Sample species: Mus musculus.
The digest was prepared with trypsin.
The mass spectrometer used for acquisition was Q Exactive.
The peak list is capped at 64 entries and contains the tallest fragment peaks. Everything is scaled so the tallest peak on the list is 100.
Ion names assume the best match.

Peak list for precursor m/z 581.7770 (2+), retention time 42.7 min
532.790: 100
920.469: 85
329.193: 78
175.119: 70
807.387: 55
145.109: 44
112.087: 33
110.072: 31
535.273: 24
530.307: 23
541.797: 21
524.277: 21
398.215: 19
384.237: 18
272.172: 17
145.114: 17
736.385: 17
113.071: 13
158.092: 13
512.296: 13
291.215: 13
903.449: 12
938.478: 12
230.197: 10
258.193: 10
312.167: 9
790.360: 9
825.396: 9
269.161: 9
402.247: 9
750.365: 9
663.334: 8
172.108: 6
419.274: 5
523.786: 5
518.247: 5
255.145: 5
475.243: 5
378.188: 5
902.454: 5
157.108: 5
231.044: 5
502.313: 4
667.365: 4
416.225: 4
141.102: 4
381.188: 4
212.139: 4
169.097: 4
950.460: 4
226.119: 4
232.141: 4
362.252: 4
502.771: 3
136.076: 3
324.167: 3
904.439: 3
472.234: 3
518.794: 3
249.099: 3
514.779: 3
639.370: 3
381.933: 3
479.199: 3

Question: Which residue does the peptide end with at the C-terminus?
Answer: Residue: arginine (R).

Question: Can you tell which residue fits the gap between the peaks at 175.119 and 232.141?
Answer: The match is glycine (G): gap 57.022, residue mass 57.021.

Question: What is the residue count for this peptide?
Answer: Number of residues: 9.

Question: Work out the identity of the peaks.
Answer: immonium H (110.072) | immonium R-NH3 (112.087) | intact tag (145.109) | y1-H2O (157.108) | y1-NH3 (158.092) | y1 (175.119) | a1 (230.197) | y2 (232.141) | b1 (258.193) | y3-NH3 (312.167) | y3 (329.193) | b3-H2O (384.237) | y4-H3PO4 (398.215) | b3 (402.247) | a4 (502.313) | b4-H2O (512.296) | b4 (530.307) | prec-H3PO4++ (532.790) | y5-H3PO4 (535.273) | a5 (639.370) | y6-H3PO4 (663.334) | b5 (667.365) | b6-H3PO4 (736.385) | y7-H3PO4 (750.365) | y8-H3PO4 (807.387)

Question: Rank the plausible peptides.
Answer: (itraq4)-LGSQHS(ph)PGR
Confidence in the match: confident, 99%

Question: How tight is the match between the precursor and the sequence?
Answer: We calculate m/z 581.7780, so the error is -1.7 ppm.